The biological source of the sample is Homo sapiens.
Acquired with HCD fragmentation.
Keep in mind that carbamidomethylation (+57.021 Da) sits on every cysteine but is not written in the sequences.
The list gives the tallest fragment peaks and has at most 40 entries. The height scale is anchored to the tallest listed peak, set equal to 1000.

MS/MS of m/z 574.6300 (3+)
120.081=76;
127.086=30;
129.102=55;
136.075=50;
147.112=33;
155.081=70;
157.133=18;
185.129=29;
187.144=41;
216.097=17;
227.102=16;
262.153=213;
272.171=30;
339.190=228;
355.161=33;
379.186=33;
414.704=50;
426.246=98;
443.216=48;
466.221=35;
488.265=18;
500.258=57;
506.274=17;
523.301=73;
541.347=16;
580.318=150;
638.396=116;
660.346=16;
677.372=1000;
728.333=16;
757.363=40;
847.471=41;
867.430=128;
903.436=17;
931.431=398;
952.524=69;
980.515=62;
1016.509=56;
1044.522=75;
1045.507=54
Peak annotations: 272.17 is y2, 426.25 is y4, 523.30 is y5, 262.15 is y5(2+), 580.32 is y6, 677.37 is y7, 339.19 is y7(2+), 847.47 is y9, 1045.51 is b10, 506.27 is y5-NH3, 660.35 is y7-NH3, 127.09 is int PG-CO, 155.08 is int PG
Peptide call: (+43.01)-M(+15.99)RGLEGTAGLPGPPGPR, 0.90
Precursor error: +0.2 ppm; Backbone bonds with an ion: 6 of 16; Organism: Homo sapiens; Measured neutral mass: 1720.868 Da